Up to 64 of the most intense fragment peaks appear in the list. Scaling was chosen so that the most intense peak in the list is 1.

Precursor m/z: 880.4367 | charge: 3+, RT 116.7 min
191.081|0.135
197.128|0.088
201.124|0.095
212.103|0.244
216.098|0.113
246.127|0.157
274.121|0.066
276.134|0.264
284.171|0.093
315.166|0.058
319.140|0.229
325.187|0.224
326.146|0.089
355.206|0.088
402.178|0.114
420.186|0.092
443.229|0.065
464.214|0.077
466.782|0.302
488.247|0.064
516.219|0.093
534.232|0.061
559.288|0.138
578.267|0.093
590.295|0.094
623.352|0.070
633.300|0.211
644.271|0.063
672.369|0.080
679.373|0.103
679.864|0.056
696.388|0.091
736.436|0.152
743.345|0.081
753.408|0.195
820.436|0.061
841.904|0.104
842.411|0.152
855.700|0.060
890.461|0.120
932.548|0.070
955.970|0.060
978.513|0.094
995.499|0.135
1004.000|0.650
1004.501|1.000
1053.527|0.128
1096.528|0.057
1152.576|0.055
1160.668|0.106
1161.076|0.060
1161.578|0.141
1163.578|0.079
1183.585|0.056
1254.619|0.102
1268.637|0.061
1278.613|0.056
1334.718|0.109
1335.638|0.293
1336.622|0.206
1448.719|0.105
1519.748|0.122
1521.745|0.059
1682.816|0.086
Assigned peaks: y18^2 iso1 = 1004.501 | y18^2 = 1004.000 | y12 = 1335.638 | int. PN = 212.103 | b2 = 319.140 | int. PNI = 325.187 | b5 = 633.300 | y7 = 753.408 | int. C(cam)I-28 = 246.127 | y15^2 iso1 = 842.411 | y21^2 iso1 = 1161.578 | int. PNIYA = 559.288 | b1 = 191.081 | y18-17^2 = 995.499 | y19^2 = 1053.527 | y14 = 1519.748 | y8 = 890.461 | b3-18 = 402.178 | int. TN = 216.098 | y13 = 1448.719 | y15^2 = 841.904 | y2 = 284.171 | b4-18 = 516.219 | b3 = 420.186 | y6 = 696.388 | y3 = 355.206 | int. VP = 197.128 | y15 = 1682.816 | int. PNIYAI = 672.369 | y10 = 1163.578 | int. C(cam)I = 274.121 | int. PNIY = 488.247 | b4 = 534.232 | y21^2 = 1161.076 | int. TNV = 315.166 | y11 = 1278.613 | y21-17^2 = 1152.576
Possible sequences:
1. (carb)-FQTNVPNIYAIGDC(cam)IHGPMLAHK | fairly high
Modifications: carbamylation on the N-terminus and carbamidomethylation on C14; Elemental formula: C117H179N33O33S2; Theoretical neutral mass: 2638.2784 Da; Cleavages seen: 16 of 22; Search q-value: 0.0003; Organism: Nematostella vectensis; Stretches of unproven order: P6-I8, C14-I15, P18-L20, H22-K23

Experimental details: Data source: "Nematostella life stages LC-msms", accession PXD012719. Species: Nematostella vectensis. Protein cleavage by trypsin. Which instrument and fragmentation? Q Exactive and HCD.